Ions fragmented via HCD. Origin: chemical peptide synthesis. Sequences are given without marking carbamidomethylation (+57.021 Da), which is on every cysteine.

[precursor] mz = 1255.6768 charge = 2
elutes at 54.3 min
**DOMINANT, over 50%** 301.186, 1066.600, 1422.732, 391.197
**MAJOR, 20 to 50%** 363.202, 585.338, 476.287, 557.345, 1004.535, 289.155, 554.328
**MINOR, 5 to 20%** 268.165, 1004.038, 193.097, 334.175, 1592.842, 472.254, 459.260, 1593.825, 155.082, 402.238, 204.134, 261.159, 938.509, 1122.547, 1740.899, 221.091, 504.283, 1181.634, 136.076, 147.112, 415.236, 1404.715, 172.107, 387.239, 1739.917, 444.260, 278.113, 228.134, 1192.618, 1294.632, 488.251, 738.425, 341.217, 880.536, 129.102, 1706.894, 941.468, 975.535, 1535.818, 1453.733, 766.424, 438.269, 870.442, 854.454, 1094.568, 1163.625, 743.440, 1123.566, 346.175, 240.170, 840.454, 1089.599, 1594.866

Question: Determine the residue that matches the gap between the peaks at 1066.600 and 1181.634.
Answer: The spacing comes out at 115.034. That corresponds to aspartate (D), residue mass 115.027.

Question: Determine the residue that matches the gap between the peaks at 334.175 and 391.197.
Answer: The residue matching the gap of 57.022 is glycine (G), residue mass 57.021.

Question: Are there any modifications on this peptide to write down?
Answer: No, none to report.

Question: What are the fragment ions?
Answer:
* 147.112 = y1 +K
* 204.134 = y2 +G
* 301.186 = y3 +P
* 554.328 = y6 +PGV
* 880.536 = y9 +RGL
* 1066.600 = y11 +GE
* 1181.634 = y12 +D
* 1422.732 = y15 +PGS
* 1535.818 = y16 +L
* 1592.842 = y17 +G
* 1739.917 = y18 +F
* 1004.038 = y21 2+ +PGL
* 221.091 = b2 +GY
* 334.175 = b3 +I
* 391.197 = b4 +G
* 504.283 = b5 +L
* 975.535 = b10
* 129.102 = y1-H2O
* 1163.625 = y12-H2O
* 1404.715 = y15-H2O
* 193.097 = a2
* 363.202 = a4
* 476.287 = a5
* 155.082 = int. PG
* 261.159 = int. LF
* 268.165 = int. GLP
* 415.236 = int. PGLF
* 472.254 = int. PGLFG
* 585.338 = int. PGLFGL
* 136.076 = imm(Y)
* 1004.535 = y21 2+ M+1

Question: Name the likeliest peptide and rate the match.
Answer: GYIGLPGLFGLPGSDGERGLPGVPGK (0.99)

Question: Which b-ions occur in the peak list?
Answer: b2, b3, b4, b5 and b10.

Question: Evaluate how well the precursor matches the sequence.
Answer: Using the theoretical m/z of 1255.6737, one obtains an error of +2.4 ppm.